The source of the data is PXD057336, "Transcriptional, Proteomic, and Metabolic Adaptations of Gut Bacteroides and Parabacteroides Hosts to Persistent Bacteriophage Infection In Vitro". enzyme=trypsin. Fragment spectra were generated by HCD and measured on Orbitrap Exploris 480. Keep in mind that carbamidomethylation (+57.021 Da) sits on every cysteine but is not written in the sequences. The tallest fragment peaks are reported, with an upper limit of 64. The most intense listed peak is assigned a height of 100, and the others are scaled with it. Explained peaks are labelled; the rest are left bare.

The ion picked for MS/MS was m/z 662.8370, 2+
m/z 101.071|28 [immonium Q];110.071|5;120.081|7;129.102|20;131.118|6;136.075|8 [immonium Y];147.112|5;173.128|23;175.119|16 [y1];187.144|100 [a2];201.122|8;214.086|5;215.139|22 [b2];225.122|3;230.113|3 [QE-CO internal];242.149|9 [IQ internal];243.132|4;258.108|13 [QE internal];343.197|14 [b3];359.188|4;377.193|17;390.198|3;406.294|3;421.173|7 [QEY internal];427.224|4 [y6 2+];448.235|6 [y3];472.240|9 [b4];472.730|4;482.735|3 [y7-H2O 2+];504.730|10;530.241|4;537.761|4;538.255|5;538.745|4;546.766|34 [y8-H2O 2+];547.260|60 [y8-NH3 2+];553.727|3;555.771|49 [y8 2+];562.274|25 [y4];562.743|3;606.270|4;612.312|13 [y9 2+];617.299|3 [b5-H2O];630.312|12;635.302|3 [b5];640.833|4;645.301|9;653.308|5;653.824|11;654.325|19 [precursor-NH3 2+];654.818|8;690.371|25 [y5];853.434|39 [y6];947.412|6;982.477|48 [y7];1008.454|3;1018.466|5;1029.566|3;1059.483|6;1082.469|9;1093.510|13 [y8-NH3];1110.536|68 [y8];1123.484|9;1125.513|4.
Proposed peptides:
- TIQEYKNCLR | 99%
Mods: only the fixed ones; Molecular formula: C56H93N17O18S; Calculated monoisotopic mass: 1323.6605 Da; Share of listed intensity explained: 72%; Measured neutral mass: 1323.659 Da; Residues the ladder does not order: C8-L9